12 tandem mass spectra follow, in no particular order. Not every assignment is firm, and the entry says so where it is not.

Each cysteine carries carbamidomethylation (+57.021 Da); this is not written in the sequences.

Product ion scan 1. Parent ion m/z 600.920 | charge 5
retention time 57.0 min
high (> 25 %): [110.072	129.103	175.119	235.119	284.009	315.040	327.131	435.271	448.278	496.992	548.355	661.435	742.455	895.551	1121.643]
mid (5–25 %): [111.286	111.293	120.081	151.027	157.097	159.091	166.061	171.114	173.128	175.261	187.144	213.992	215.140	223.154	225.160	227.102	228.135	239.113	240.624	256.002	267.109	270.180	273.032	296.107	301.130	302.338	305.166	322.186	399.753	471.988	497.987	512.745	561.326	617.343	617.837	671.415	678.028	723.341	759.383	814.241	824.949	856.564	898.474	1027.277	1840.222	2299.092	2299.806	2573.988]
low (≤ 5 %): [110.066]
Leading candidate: LGVQQSLGWVHYMIHEPEPHILLFR with an M+1 precursor - fairly confident, 90%
Identified fragments: 175.119 -> y1; 322.186 -> y2; 435.271 -> y3; 548.355 -> y4; 661.435 -> y5; 399.753 -> y6^2; 895.551 -> y7; 448.278 -> y7^2; 1121.643 -> y9; 561.326 -> y9^2; 171.114 -> b2; 270.180 -> b3; 129.103 -> GV-CO internal; 157.097 -> GV internal; 227.102 -> EP internal; 228.135 -> VQ internal; 235.119 -> PH internal; 239.113 -> HE-CO internal; 267.109 -> HE internal; 301.130 -> HY internal; 110.072 -> imm. H; 120.081 -> imm. F; 159.091 -> imm. W

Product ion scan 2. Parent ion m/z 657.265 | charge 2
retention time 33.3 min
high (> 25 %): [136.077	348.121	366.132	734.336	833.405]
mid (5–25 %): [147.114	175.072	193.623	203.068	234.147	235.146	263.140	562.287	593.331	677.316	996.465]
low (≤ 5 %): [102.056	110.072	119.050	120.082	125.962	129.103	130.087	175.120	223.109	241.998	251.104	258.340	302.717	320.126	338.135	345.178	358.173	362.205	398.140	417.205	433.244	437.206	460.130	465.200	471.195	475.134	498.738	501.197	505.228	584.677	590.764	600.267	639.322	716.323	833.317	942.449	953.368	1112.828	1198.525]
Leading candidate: [Acetyl]-DCYVGDEAQSK - fairly confident, 90%
Identified fragments: 147.114 -> y1; 234.147 -> y2; 362.205 -> y3; 433.244 -> y4; 562.287 -> y5; 677.316 -> y6; 734.336 -> y7; 833.405 -> y8; 417.205 -> y8^2; 996.465 -> y9; 498.738 -> y9^2; 129.103 -> y1-H2O; 130.087 -> y1-NH3; 345.178 -> y3-NH3; 716.323 -> y7-H2O; 235.146 -> YV-CO internal; 263.140 -> YV internal; 102.056 -> imm. E; 136.077 -> imm. Y

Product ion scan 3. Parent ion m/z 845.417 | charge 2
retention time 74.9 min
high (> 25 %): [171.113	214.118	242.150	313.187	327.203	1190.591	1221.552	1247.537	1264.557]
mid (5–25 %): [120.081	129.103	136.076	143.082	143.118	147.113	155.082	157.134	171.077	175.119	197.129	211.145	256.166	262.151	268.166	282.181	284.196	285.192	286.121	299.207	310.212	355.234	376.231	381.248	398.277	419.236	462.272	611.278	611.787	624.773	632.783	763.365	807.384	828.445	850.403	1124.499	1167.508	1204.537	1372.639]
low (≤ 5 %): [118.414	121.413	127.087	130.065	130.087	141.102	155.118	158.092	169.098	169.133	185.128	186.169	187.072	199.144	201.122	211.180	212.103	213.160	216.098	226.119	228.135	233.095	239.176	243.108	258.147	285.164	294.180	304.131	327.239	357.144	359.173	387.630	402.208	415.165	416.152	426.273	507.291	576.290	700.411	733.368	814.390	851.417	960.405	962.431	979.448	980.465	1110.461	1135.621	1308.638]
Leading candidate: VAAALPGMESTQDR[Deamidated]SR - tentative, 60%; VAAALPGMESTQ[Deamidated]DRSR - tentative, 40%
Identified fragments, assuming the first: 175.119 -> y1; 262.151 -> y2; 419.236 -> y3; 763.365 -> y6; 850.403 -> y7; 979.448 -> y8; 1167.508 -> y10; 1264.557 -> y11; 632.783 -> y11^2; 171.113 -> b2; 242.150 -> b3; 313.187 -> b4; 426.273 -> b5; 158.092 -> y1-NH3; 402.208 -> y3-NH3; 1247.537 -> y11-NH3; 143.118 -> a2; 285.192 -> a4; 398.277 -> a5; 214.118 -> AAA internal; 256.166 -> AAL internal; 268.166 -> LPG internal; 282.181 -> ALP internal; 286.121 -> PGM internal; 327.203 -> AAAL internal; 415.165 -> PGME internal

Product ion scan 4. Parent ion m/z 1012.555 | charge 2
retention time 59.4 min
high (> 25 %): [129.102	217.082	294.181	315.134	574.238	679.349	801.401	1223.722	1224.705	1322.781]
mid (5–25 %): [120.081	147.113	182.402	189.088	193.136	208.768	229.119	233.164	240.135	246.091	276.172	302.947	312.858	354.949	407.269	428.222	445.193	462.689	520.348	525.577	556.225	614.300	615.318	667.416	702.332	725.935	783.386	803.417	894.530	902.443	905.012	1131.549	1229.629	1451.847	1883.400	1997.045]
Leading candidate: SEIDEKVTDLVQFLLFK - confident, 99%
Identified fragments: 147.113 -> y1; 294.181 -> y2; 407.269 -> y3; 520.348 -> y4; 667.416 -> y5; 894.530 -> y7; 1223.722 -> y10; 1322.781 -> y11; 725.935 -> y12^2; 217.082 -> b2; 445.193 -> b4; 574.238 -> b5; 702.332 -> b6; 801.401 -> b7; 902.443 -> b8; 1229.629 -> b11; 615.318 -> b11^2; 679.349 -> b12^2; 129.102 -> y1-H2O; 276.172 -> y2-H2O; 556.225 -> b5-H2O; 783.386 -> b7-H2O; 189.088 -> a2; 229.119 -> ID internal; 120.081 -> imm. F

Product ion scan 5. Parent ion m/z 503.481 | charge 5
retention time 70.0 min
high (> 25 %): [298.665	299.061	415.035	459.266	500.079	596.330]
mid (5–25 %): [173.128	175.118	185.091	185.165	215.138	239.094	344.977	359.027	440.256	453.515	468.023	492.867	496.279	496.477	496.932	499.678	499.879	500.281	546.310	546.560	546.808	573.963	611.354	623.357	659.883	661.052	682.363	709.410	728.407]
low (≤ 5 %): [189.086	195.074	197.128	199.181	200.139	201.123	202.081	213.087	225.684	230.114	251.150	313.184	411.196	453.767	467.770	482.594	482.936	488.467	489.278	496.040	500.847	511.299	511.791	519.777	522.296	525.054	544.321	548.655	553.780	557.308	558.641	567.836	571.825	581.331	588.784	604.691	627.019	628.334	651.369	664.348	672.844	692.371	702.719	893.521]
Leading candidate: QTTSNLGHLNKPSIQALIHGLNR with an M+1 precursor - fairly confident, 85%
Identified fragments: 175.118 -> y1; 459.266 -> y4; 596.330 -> y5; 298.665 -> y5^2; 709.410 -> y6; 893.521 -> y8; 511.299 -> y9^2; 567.836 -> y10^2; 611.354 -> y11^2; 659.883 -> y12^2; 440.256 -> y12^3; 623.357 -> y17^3; 661.052 -> y18^3; 230.114 -> b2; 692.371 -> y6-NH3; 651.369 -> y12-NH3^2; 213.087 -> b2-NH3; 411.196 -> b8-H2O^2; 499.678 -> precursor-H2O^5; 499.879 -> precursor-NH3^5; 313.184 -> KPS internal; 500.079 -> precursor-NH3^5 isotope; 500.281 -> precursor-NH3^5 2nd isotope

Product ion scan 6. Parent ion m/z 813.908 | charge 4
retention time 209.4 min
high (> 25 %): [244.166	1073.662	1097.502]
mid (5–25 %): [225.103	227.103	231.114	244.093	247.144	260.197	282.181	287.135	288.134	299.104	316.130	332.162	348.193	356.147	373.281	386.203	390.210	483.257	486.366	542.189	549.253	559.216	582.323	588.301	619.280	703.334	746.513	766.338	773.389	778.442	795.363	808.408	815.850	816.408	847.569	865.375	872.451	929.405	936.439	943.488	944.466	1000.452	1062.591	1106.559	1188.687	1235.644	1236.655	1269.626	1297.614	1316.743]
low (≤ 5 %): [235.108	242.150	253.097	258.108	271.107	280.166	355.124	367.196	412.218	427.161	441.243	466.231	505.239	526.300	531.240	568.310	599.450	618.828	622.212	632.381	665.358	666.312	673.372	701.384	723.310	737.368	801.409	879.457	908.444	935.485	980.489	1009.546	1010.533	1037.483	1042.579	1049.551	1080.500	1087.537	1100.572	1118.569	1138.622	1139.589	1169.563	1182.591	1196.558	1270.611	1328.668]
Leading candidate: [Acetyl]-M[Oxidation]KEIAEAYLGGKVHSAVITVPAYFNDSQR - fairly confident, 90%
Identified fragments: 390.210 -> y3; 505.239 -> y4; 619.280 -> y5; 766.338 -> y6; 929.405 -> y7; 1000.452 -> y8; 1097.502 -> y9; 549.253 -> y9^2; 1196.558 -> y10; 1297.614 -> y11; 872.451 -> b16^2; 943.488 -> y17-H2O^2; 1118.569 -> b21-NH3^2; 1235.644 -> b23-NH3^2; 332.162 -> PAY internal; 348.193 -> AYL internal

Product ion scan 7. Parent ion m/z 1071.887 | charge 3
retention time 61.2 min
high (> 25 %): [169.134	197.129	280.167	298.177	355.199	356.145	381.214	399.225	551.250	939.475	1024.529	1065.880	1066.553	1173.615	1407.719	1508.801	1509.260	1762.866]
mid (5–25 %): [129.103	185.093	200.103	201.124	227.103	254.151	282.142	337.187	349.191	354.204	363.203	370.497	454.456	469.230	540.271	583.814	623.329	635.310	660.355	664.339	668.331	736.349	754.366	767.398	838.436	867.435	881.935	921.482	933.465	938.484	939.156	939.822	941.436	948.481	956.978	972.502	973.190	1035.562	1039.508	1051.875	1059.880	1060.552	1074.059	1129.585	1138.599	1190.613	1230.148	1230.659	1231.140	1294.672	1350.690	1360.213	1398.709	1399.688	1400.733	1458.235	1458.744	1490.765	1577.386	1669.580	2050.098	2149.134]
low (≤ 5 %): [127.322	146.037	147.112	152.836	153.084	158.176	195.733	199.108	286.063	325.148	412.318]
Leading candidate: PVTTPEEIAQVATISANGDKEIGNIISDAMK with an M+1 precursor - fairly confident, 90%
Identified fragments: 147.112 -> y1; 349.191 -> y3; 551.250 -> y5; 664.339 -> y6; 948.481 -> y9; 1190.613 -> y11; 1490.765 -> y14; 1762.866 -> y17; 881.935 -> y17^2; 1024.529 -> y20^2; 1074.059 -> y21^2; 1173.615 -> y23^2; 1230.148 -> y24^2; 1294.672 -> y25^2; 1407.719 -> y27^2; 1458.235 -> y28^2; 972.502 -> y28^3; 197.129 -> b2; 298.177 -> b3; 399.225 -> b4; 754.366 -> b7; 938.484 -> b9; 1066.553 -> b10; 129.103 -> y1-H2O; 1129.585 -> y22-NH3^2; 1350.690 -> y26-NH3^2; 1398.709 -> y27-H2O^2; 280.167 -> b3-H2O; 381.214 -> b4-H2O; 736.349 -> b7-H2O; 169.134 -> a2; 1065.880 -> precursor-NH3^3; 199.108 -> TP internal; 200.103 -> AQ internal; 201.124 -> VT internal; 227.103 -> PE internal; 356.145 -> PEE internal; 469.230 -> PEEI internal; 540.271 -> PEEIA internal; 668.331 -> PEEIAQ internal; 1230.659 -> y24^2 isotope; 1458.744 -> y28^2 isotope

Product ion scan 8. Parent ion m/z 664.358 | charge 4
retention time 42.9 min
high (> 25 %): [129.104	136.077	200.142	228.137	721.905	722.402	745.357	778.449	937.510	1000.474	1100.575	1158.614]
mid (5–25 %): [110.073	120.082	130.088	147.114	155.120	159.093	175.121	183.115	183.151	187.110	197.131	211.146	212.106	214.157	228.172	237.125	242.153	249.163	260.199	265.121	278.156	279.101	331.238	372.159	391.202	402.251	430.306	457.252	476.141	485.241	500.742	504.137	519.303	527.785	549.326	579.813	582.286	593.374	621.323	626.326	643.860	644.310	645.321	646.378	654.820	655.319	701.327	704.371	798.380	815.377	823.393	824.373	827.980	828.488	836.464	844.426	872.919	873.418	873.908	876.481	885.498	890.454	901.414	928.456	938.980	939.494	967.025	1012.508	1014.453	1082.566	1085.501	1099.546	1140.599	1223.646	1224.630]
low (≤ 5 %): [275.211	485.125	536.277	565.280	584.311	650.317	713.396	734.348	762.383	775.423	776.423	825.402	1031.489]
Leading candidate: VKETTYYDVLGVKPNATQ[Deamidated]EELKK - fairly confident, 95%
Identified fragments: 147.114 -> y1; 275.211 -> y2; 646.378 -> y5; 775.423 -> y6; 876.481 -> y7; 1158.614 -> y10; 579.813 -> y10^2; 643.860 -> y11^2; 721.905 -> y13^2; 778.449 -> y14^2; 519.303 -> y14^3; 827.980 -> y15^2; 885.498 -> y16^2; 967.025 -> y17^2; 228.172 -> b2; 1000.474 -> b8; 500.742 -> b8^2; 1099.546 -> b9; 129.104 -> y1-H2O; 130.088 -> y1-NH3; 1140.599 -> y10-H2O; 713.396 -> y13-NH3^2; 211.146 -> b2-NH3; 704.371 -> b6-H2O; 626.326 -> b11-H2O^2; 136.077 -> imm. Y; 722.402 -> y13^2 isotope; 828.488 -> y15^2 isotope

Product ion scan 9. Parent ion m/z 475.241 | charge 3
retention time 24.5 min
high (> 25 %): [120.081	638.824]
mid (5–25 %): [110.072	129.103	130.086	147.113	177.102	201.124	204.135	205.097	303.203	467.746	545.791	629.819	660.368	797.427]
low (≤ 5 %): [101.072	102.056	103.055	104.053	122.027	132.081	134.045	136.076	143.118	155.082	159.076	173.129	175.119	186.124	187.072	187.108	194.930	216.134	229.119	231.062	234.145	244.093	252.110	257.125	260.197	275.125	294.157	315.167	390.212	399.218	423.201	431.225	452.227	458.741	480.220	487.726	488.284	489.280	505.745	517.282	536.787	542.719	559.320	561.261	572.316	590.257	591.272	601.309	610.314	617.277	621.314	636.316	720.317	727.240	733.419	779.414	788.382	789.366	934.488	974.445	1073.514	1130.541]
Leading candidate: FGQ[Deamidated]GVHHTAGQVGK - confident, 99%
Identified fragments: 147.113 -> y1; 204.135 -> y2; 303.203 -> y3; 216.134 -> y4^2; 488.284 -> y5; 559.320 -> y6; 660.368 -> y7; 797.427 -> y8; 399.218 -> y8^2; 934.488 -> y9; 467.746 -> y9^2; 517.282 -> y10^2; 545.791 -> y11^2; 610.314 -> y12^2; 638.824 -> y13^2; 205.097 -> b2; 561.261 -> b11^2; 129.103 -> y1-H2O; 130.086 -> y1-NH3; 186.124 -> y2-H2O; 187.108 -> y2-NH3; 779.414 -> y8-H2O; 390.212 -> y8-H2O^2; 458.741 -> y9-H2O^2; 536.787 -> y11-H2O^2; 601.309 -> y12-H2O^2; 629.819 -> y13-H2O^2; 177.102 -> a2; 159.076 -> GQ[Deamidated]-CO internal; 187.072 -> GQ[Deamidated] internal; 244.093 -> GQ[Deamidated]G internal; 257.125 -> AGQ internal; 275.125 -> HH internal; 294.157 -> GVH internal; 423.201 -> Q[Deamidated]GVH internal; 101.072 -> imm. Q; 110.072 -> imm. H; 120.081 -> imm. F

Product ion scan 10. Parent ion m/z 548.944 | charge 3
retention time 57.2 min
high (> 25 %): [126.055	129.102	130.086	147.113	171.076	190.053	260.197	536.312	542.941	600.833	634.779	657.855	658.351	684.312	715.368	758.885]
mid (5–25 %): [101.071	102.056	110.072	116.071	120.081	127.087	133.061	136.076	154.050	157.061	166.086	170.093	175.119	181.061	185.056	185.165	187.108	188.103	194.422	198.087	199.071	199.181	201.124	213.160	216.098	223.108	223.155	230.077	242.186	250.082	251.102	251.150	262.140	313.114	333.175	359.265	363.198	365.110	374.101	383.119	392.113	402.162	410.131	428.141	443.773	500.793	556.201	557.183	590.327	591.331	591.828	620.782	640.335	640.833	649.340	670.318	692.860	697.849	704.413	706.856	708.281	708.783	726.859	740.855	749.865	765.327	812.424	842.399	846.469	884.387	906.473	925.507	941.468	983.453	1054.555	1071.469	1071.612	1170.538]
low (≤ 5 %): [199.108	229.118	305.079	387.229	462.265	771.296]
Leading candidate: QSN[Deamidated]NEANLREEVLK - leaning, 65%; QSNN[Deamidated]EANLREEVLK - doubtful, 35%
Identified fragments, assuming the first: 147.113 -> y1; 260.197 -> y2; 359.265 -> y3; 387.229 -> y6^2; 443.773 -> y7^2; 500.793 -> y8^2; 1071.612 -> y9; 536.312 -> y9^2; 600.833 -> y10^2; 657.855 -> y11^2; 715.368 -> y12^2; 758.885 -> y13^2; 216.098 -> b2; 749.865 -> b13^2; 129.102 -> y1-H2O; 130.086 -> y1-NH3; 242.186 -> y2-H2O; 591.828 -> y10-H2O^2; 649.340 -> y11-NH3^2; 706.856 -> y12-NH3^2; 198.087 -> b2-H2O; 199.071 -> b2-NH3; 313.114 -> b3-H2O; 428.141 -> b4-NH3; 556.201 -> b5-H2O; 557.183 -> b5-NH3; 634.779 -> b11-H2O^2; 684.312 -> b12-H2O^2; 740.855 -> b13-H2O^2; 101.071 -> a1; 188.103 -> a2; 542.941 -> precursor-H2O^3; 185.165 -> VL-CO internal; 201.124 -> EV-CO internal; 213.160 -> VL internal; 229.118 -> EV internal; 230.077 -> N[Deamidated]N internal; 102.056 -> imm. E; 658.351 -> y11^2 isotope

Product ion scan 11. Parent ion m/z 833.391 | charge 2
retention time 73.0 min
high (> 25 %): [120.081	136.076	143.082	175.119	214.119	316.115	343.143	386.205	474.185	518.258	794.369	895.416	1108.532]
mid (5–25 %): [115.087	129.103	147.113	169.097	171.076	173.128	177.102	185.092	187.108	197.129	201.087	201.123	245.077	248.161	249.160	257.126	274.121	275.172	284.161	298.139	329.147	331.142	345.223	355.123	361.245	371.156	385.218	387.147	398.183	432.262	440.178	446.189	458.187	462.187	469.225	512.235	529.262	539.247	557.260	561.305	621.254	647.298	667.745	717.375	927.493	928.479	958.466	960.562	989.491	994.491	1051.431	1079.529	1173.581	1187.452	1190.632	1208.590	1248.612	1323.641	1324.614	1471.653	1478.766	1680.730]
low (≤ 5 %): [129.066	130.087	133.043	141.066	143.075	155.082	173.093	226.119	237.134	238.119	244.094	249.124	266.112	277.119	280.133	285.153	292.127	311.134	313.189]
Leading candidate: AAAEDVNVTFEDQQK with an M+1 precursor - fairly confident, 90%
Identified fragments: 147.113 -> y1; 275.172 -> y2; 518.258 -> y4; 647.298 -> y5; 794.369 -> y6; 895.416 -> y7; 994.491 -> y8; 1108.532 -> y9; 143.082 -> b2; 214.119 -> b3; 458.187 -> b5; 557.260 -> b6; 129.103 -> y1-H2O; 130.087 -> y1-NH3; 385.218 -> y3-H2O; 386.205 -> y3-NH3; 440.178 -> b5-H2O; 539.247 -> b6-H2O; 115.087 -> a2; 529.262 -> a6; 173.093 -> AE-CO internal; 173.128 -> VT-CO internal; 201.087 -> AE internal; 201.123 -> VT internal; 244.094 -> DQ internal; 245.077 -> ED internal; 249.124 -> TF internal; 257.126 -> QQ internal; 277.119 -> FE internal; 313.189 -> VNV internal; 316.115 -> AED internal; 329.147 -> DVN internal; 120.081 -> imm. F

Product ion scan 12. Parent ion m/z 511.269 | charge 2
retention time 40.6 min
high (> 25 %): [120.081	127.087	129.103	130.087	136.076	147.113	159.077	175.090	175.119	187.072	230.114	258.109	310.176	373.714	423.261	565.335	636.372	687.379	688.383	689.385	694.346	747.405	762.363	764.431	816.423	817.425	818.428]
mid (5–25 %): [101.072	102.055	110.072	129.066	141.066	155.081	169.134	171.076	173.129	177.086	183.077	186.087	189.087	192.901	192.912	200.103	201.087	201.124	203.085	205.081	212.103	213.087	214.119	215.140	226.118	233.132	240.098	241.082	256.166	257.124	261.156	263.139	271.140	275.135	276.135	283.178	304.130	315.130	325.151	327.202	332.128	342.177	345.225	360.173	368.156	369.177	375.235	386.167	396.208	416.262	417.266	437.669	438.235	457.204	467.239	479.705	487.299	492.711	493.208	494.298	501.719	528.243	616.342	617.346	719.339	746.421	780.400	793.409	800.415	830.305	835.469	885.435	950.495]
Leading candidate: AN[Deamidated]AQAAALYK - confident, 99%
Identified fragments: 147.113 -> y1; 310.176 -> y2; 423.261 -> y3; 494.298 -> y4; 565.335 -> y5; 636.372 -> y6; 764.431 -> y7; 835.469 -> y8; 950.495 -> y9; 187.072 -> b2; 258.109 -> b3; 386.167 -> b4; 457.204 -> b5; 528.243 -> b6; 129.103 -> y1-H2O; 130.087 -> y1-NH3; 747.405 -> y7-NH3; 467.239 -> y9-NH3^2; 240.098 -> b3-H2O; 241.082 -> b3-NH3; 368.156 -> b4-H2O; 159.077 -> a2; 230.114 -> a3; 200.103 -> AQ internal; 214.119 -> AAA internal; 256.166 -> AAL internal; 271.140 -> AQA internal; 315.130 -> N[Deamidated]AQ internal; 327.202 -> AAAL internal; 342.177 -> AQAA internal; 101.072 -> imm. Q; 136.076 -> imm. Y
Probably co-isolated: AMEAEAAGLR/2 at m/z 509.75, with 175.119 -> y1; 203.085 -> b2; 332.128 -> b3; 345.225 -> y3; 416.262 -> y4; 487.299 -> y5; 616.342 -> y6; 687.379 -> y7; 816.423 -> y8

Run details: Species sampled: Homo sapiens. Digestion: trypsin. Peptide fragmentation: HCD.